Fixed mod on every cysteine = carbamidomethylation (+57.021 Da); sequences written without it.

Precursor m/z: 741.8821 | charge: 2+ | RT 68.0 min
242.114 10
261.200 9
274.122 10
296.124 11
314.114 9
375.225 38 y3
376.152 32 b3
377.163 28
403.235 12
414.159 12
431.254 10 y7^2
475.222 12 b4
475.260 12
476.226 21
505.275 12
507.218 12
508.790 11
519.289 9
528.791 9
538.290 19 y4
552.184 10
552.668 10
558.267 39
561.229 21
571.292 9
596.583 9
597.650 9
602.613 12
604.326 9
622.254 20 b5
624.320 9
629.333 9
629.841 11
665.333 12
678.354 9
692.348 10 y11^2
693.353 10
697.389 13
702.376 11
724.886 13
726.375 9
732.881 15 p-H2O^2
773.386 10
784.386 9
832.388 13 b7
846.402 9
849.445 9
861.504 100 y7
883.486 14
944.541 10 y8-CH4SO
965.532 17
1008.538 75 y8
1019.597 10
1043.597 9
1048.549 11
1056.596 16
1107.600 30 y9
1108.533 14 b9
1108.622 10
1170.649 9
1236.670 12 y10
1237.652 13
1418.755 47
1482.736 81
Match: VM[+15.9949]EVM[+15.9949]PLLYDLK (confident)
Modifications: oxidation on M2 and oxidation on M5
Formula: C67H111N13O20S2
Error: -0.9 ppm
Matched intensity: 37%
Order not shown by the fragments: P6-L7, D10-K12

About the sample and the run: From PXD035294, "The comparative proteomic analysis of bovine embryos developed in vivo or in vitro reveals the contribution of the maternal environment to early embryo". Sample origin: Bos taurus. Experimental condition: material: pool of 4 embryos; time: 8-12 cell stage. Digestion enzyme: trypsin. The instrument used was timsTOF.